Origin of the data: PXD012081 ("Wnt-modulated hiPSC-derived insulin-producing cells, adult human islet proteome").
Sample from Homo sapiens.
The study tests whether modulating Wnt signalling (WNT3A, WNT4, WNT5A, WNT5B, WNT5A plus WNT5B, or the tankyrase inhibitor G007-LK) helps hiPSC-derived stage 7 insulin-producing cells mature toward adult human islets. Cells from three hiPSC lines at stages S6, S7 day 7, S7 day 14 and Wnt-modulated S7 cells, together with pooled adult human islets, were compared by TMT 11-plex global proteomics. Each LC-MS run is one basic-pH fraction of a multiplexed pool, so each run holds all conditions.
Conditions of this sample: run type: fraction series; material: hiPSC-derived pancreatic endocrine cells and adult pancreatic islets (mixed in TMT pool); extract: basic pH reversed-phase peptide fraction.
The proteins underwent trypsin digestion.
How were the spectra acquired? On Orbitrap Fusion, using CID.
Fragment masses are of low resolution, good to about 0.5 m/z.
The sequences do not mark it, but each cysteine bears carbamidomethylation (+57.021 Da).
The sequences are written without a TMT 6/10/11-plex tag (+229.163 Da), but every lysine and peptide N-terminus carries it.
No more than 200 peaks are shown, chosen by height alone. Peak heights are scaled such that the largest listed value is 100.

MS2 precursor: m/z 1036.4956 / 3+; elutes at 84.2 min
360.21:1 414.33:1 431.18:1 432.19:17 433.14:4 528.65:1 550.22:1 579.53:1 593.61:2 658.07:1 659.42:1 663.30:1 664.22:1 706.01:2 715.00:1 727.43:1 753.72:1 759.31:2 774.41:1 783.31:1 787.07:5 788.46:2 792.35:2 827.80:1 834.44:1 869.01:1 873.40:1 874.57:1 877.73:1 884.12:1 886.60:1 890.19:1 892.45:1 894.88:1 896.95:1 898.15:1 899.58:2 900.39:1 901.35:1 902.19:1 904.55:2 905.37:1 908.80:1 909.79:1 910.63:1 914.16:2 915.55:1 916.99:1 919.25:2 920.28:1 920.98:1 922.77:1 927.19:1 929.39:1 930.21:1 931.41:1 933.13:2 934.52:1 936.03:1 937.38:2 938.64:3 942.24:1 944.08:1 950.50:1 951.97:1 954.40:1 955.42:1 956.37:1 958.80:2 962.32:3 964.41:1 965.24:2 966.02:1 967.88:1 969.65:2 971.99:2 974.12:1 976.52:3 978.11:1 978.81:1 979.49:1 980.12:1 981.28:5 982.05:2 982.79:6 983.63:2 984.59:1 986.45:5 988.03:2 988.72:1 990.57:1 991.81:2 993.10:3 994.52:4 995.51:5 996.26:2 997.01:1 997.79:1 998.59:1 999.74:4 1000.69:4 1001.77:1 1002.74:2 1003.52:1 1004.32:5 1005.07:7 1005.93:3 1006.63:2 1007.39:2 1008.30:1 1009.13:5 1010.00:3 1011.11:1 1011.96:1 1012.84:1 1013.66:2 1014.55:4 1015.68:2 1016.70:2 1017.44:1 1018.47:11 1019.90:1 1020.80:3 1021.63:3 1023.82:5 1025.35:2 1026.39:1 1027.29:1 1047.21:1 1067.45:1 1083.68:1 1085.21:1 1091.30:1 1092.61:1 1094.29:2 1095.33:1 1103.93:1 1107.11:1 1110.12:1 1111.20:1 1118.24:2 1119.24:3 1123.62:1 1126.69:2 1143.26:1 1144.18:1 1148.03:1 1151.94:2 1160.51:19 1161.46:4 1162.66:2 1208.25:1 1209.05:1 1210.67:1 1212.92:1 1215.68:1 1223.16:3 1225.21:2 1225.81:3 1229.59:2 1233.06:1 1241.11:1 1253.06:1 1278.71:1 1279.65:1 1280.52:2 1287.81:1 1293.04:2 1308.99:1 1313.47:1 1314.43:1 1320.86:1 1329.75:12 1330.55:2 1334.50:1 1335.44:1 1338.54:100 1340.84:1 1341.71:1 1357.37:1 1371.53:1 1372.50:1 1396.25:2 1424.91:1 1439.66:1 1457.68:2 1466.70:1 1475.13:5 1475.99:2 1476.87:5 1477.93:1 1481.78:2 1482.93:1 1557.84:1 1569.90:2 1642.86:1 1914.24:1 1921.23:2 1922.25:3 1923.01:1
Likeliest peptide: SDPEELREPQQSFSEAQQQLCNTR selected as M+1 (prob. 75%)
Fragment matches:
| m/z | ion |
|---|---|
| 919.25 | y7 |
| 1160.51 | y19^2+ |
| 1338.54 | y22^2+ |
| 432.19 | b2 |
| 1021.63 | b16-H2O^2+ |
| 433.14 | b2 isotope |
| 920.28 | y7 isotope |